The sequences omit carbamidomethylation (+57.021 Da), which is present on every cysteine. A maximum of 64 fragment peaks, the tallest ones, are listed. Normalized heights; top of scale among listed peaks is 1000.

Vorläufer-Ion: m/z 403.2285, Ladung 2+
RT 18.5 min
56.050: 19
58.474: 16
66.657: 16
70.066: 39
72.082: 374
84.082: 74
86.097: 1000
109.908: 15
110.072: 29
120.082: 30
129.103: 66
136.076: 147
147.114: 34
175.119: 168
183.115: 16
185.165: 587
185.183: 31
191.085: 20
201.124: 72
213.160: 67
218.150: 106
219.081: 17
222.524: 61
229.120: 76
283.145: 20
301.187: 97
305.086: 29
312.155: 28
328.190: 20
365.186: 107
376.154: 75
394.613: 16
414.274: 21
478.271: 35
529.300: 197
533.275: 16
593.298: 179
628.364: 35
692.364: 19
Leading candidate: LVDIM(+15.99)AK
Confidence: 0.99
Modifications: oxidation on M5 | Monoisotopic mass: 804.4415 Da | Error: +1.1 ppm | Share of listed intensity explained: 83% | Source protein: Uncharacterized protein (SMACR_01691, A0A8S9A144) | Precursor neutral mass: 804.442 Da | Residues whose order the peaks leave open: none
Fragment assignments: 147.114 = y1, 218.150 = y2, 365.186 = y3, 478.271 = y4, 593.298 = y5, 692.364 = y6, 213.160 = b2, 328.190 = b3, 129.103 = y1-H2O, 201.124 = y2-NH3, 301.187 = y3-CH4SO, 414.274 = y4-CH4SO, 529.300 = y5-CH4SO, 628.364 = y6-CH4SO, 185.165 = a2, 191.085 = M(+15.99)A-CO internal, 219.081 = M(+15.99)A internal, 229.120 = DI internal, 376.154 = DIM(+15.99) internal, 72.082 = imm V, 84.082 = imm K-NH3, 86.097 = imm L/I

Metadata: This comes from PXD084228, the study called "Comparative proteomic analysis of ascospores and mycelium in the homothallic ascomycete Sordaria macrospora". The material is from Sordaria macrospora. Conditions of this sample: genotype: wild type; medium: SWG medium. Digestion: trypsin. The peptide ions were fragmented by HCD; the mass spectrometer was Q Exactive HF.